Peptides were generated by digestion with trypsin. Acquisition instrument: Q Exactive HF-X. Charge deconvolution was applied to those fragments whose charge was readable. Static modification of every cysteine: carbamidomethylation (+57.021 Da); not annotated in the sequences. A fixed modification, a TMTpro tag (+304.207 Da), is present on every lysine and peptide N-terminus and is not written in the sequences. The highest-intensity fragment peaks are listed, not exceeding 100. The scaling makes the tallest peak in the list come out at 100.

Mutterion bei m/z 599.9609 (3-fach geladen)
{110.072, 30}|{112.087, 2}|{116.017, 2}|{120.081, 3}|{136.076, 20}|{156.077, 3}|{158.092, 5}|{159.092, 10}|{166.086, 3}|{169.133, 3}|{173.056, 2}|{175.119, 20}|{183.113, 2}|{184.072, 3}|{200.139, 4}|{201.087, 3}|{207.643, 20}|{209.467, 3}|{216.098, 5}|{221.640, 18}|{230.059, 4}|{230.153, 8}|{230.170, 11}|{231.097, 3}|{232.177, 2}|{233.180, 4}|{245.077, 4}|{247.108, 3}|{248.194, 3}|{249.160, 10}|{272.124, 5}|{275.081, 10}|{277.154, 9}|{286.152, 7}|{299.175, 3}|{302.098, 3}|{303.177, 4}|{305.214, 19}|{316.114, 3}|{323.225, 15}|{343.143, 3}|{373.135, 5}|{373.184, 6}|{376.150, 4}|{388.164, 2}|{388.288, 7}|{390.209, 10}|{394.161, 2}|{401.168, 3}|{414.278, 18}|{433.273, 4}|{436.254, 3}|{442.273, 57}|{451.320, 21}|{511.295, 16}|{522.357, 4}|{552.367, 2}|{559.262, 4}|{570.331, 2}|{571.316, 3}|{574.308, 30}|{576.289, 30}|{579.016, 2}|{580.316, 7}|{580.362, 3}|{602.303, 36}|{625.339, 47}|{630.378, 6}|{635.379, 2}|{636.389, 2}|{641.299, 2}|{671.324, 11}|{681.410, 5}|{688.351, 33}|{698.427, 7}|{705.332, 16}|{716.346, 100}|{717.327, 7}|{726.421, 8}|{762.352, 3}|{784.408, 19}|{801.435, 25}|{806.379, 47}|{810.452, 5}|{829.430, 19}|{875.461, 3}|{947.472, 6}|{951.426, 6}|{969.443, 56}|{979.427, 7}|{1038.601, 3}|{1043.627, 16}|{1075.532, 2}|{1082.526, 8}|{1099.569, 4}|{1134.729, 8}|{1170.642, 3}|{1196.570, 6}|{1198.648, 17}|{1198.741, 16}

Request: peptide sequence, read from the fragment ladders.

Since the precursor at m/z 599.9609 has charge 3+, its neutral mass is 1796.861 Da.

y series (read from the C-terminus; start 19.018, water plus a proton):
y1 175.119: +156.101 = R
y2 303.177: +128.058 = Q
y3 390.209: +87.032 = S
y4 576.289: +186.080 = W
y5 705.332: +129.043 = E
y6 806.379: +101.047 = T
y7 969.443: +163.064 = Y
y8 1082.526: +113.083 = L/I
y9 1196.570: +114.044 = N
Step from the final y ion to the whole peptide (MH+): 601.30 = a gap (could be C(+57.02) + H, after taking off the terminal +304.21, in either order)

b ladder from the N-terminus, baseline proton = 1.007:
b1 442.273: +441.266 = H with the terminal +304.21
b2 602.303: +160.030 = C(+57.02)
b3 716.346: +114.043 = N
b4 829.430: +113.084 = L/I

Peptide: HCNIYTEWSQR | calculated mass: 1796.859 Da. The masses do not tell L from I, so that choice is not read from the ladders.

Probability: 0.99
What each peak is: y1 at 175.119; y2 at 303.177; y3 at 390.209; y4 at 576.289; y5 at 705.332; y6 at 806.379; y7 at 969.443; y8 at 1082.526; y9 at 1196.570; b1 at 442.273; b1²⁺ at 221.640; b2 at 602.303; b3 at 716.346; b4 at 829.430; y1-NH3 at 158.092; y2-NH3 at 286.152; y3-NH3 at 373.184; y4-NH3 at 559.262; y7-H2O at 951.426; b6-H2O at 1075.532; a1 at 414.278; a2 at 574.308; a3 at 688.351; a4 at 801.435; internal-SQ at 216.098; internal-TE at 231.097; internal-IY-CO at 249.160; internal-CN at 275.081; internal-IY at 277.154; internal-YTE-H2O at 376.150; internal-CNI at 388.164; internal-YTE at 394.161; imm. H at 110.072; imm. R-NH3 at 112.087; imm. Y at 136.076; imm. W at 159.092; tag ion at 305.214